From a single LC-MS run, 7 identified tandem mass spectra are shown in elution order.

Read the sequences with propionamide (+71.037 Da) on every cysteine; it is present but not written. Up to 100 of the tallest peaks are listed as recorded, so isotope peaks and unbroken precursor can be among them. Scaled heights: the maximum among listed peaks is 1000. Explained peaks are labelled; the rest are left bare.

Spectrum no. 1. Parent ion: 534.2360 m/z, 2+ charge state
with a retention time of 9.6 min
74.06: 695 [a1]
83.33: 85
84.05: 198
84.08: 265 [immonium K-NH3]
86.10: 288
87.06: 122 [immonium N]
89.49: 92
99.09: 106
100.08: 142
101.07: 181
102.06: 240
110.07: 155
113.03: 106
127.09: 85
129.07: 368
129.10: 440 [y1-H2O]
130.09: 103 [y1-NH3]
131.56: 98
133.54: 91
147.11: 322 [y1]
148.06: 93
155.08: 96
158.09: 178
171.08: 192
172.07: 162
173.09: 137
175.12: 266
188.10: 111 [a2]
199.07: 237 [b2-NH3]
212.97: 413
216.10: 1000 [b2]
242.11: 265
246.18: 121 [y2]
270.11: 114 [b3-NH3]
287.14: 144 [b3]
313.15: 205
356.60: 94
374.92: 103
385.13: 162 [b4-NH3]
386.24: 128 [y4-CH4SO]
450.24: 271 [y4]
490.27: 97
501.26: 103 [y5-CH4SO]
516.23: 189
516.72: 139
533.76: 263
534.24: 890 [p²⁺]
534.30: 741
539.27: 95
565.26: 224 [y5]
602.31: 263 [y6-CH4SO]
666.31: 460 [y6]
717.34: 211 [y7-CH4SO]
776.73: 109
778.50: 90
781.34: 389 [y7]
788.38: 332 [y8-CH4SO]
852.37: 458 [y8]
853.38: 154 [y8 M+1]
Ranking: {"TNADTDGM(+15.99)VK": "very strong, 99%"}

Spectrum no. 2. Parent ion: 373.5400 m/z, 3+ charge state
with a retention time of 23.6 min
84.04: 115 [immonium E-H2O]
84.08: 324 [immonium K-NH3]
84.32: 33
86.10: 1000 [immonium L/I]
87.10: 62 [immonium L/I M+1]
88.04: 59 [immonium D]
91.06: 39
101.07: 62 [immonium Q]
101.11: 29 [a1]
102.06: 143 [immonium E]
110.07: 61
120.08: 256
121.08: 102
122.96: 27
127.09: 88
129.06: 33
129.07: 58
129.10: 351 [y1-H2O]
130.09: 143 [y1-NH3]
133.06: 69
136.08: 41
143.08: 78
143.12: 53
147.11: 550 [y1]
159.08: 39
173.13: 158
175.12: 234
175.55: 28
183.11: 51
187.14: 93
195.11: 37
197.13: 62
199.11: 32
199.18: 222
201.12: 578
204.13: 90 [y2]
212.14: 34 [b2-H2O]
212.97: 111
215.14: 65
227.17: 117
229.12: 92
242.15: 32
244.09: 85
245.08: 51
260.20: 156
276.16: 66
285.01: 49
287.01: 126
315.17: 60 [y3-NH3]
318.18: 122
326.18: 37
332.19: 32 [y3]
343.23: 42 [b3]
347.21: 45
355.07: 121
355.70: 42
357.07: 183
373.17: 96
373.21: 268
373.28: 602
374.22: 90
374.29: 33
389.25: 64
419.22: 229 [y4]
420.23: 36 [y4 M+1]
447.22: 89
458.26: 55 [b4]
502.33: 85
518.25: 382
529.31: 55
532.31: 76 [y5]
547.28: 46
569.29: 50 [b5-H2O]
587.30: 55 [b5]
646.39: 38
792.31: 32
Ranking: {"KTLDELSQGK": "very strong, 99%"}

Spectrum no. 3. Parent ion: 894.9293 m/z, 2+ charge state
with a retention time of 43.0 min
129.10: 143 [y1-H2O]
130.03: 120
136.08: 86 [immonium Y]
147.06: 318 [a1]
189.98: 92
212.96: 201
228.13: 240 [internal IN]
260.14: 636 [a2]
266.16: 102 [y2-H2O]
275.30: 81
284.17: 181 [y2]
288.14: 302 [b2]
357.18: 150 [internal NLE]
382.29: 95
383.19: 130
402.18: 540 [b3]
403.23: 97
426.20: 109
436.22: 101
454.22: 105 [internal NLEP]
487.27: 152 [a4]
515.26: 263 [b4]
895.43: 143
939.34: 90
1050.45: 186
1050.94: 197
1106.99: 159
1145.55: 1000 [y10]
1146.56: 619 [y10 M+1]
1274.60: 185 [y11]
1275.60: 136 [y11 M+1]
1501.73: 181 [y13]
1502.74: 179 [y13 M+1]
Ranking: {"CINLEPDNATTYVHK": "strong, 90%"}

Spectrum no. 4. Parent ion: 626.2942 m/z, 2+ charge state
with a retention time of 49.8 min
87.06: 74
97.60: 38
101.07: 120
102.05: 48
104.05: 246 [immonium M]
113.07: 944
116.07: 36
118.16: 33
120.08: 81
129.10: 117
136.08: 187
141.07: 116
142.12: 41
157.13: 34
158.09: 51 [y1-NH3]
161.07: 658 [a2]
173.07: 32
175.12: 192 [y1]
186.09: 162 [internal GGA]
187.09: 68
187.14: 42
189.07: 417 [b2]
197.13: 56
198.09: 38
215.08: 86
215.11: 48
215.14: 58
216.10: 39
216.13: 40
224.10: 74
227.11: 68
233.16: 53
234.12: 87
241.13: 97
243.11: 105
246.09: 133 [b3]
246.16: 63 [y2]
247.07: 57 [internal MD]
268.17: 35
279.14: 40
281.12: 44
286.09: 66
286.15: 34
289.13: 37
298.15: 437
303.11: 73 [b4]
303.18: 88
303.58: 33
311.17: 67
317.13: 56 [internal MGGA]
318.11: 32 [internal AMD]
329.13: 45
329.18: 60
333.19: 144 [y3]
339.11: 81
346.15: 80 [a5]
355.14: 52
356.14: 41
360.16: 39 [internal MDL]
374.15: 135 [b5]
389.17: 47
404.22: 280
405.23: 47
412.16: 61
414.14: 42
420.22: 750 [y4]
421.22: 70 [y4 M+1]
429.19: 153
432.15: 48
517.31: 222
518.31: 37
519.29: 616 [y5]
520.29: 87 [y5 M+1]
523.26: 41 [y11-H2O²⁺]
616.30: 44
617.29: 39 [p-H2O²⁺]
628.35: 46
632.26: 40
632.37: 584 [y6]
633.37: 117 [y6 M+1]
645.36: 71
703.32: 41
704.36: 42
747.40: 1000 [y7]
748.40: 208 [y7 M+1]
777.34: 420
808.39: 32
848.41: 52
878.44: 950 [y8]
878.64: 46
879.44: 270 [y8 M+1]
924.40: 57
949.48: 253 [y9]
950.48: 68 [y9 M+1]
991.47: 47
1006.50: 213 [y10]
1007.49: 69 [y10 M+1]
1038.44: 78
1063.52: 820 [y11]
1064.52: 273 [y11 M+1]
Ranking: {"GMGGAMDLVSSAR": "very strong, 99%"}
Likely interfering peptide: SKAEAESLYQSKYEELQITAGR, charge 4, m/z 626.07; its peaks: b2 216.13; y3 303.18; y4 404.22; y5 517.31; b7 703.32

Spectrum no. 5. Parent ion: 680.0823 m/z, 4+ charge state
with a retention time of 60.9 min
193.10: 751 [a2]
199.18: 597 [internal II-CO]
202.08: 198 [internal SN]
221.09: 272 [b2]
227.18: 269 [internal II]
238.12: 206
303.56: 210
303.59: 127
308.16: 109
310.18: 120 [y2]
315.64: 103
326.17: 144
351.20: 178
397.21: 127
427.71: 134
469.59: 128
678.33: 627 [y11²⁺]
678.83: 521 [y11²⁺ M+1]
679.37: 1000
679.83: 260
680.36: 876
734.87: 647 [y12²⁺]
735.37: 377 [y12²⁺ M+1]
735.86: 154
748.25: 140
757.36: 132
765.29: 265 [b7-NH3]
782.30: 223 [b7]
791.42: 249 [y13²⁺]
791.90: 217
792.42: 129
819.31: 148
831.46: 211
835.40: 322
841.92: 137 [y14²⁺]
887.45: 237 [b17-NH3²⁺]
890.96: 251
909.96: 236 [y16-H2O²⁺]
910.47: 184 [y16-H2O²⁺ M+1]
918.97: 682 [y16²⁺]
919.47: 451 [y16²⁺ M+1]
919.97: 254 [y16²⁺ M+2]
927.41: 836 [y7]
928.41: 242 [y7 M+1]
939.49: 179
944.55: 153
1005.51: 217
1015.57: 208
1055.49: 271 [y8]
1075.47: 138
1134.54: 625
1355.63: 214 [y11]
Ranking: {"GYENGNFVGPTIISNVKPNMTCYK": "strong, 90%"}

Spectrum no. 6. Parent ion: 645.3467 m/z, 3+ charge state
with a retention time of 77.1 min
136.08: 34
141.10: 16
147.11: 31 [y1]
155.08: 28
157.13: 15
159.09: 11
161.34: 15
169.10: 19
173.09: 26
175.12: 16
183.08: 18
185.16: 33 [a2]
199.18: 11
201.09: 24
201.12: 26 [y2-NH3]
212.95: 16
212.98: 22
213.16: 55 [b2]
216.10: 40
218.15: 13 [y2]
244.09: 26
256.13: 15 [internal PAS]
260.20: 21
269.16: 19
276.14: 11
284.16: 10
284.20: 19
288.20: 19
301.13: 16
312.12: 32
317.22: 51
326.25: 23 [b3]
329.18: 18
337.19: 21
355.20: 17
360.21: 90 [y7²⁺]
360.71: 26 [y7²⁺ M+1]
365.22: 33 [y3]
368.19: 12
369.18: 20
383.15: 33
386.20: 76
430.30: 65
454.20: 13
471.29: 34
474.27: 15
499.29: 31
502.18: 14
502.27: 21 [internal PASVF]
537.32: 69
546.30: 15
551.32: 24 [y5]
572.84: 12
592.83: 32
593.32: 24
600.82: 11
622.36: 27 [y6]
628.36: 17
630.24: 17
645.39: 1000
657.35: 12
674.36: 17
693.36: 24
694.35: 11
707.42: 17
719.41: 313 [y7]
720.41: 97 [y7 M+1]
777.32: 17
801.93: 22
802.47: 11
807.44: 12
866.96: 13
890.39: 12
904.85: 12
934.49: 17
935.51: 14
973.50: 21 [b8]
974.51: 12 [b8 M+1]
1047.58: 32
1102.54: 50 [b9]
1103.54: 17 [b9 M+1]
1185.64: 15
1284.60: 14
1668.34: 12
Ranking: {"VLIFQEENEIPASVFAK": "very strong, 99%"}

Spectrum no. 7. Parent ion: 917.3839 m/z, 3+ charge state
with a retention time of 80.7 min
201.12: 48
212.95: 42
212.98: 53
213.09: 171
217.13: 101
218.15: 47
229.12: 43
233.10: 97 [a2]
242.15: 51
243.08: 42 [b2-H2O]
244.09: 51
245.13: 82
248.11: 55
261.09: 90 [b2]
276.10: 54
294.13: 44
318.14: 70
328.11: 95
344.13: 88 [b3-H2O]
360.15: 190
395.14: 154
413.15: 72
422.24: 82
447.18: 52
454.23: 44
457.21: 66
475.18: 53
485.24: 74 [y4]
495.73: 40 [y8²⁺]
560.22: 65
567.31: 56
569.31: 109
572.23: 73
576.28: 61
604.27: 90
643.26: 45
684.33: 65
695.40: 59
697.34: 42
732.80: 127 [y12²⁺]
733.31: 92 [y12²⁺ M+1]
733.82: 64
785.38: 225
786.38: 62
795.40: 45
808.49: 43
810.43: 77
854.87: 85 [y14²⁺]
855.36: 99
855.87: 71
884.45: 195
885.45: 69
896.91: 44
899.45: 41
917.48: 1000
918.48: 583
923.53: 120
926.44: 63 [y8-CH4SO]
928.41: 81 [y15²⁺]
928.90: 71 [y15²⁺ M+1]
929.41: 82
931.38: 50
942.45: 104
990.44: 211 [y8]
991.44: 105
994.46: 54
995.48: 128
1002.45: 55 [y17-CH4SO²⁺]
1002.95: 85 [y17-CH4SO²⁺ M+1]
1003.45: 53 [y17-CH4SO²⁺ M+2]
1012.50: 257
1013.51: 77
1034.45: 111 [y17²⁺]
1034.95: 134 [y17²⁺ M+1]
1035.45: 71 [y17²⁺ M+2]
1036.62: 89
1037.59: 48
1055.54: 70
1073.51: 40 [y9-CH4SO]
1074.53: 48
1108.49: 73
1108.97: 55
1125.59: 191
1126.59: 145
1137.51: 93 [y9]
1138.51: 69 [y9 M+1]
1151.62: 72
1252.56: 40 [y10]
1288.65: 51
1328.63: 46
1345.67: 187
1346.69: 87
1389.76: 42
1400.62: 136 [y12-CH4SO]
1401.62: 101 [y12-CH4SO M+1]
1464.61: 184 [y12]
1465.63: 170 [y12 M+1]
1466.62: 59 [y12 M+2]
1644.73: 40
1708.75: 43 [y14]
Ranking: {"EMTCFPDFPFPDDFPNFM(+15.99)HNSK": "strong, 90%"}

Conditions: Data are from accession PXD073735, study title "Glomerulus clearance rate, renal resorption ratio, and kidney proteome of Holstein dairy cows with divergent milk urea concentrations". Taxon: Bos taurus. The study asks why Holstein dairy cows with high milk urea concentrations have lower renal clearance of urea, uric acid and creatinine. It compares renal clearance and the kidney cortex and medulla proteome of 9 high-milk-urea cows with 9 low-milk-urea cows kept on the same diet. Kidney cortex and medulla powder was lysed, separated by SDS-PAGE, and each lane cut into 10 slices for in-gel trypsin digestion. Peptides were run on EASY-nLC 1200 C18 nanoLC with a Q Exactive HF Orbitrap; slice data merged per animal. Conditions of this sample: strain: German Holstein; material: kidney cortex and medulla; medium: total mixed ration, 15% crude protein. Cleaved with trypsin. Spectrometer: Q Exactive HF.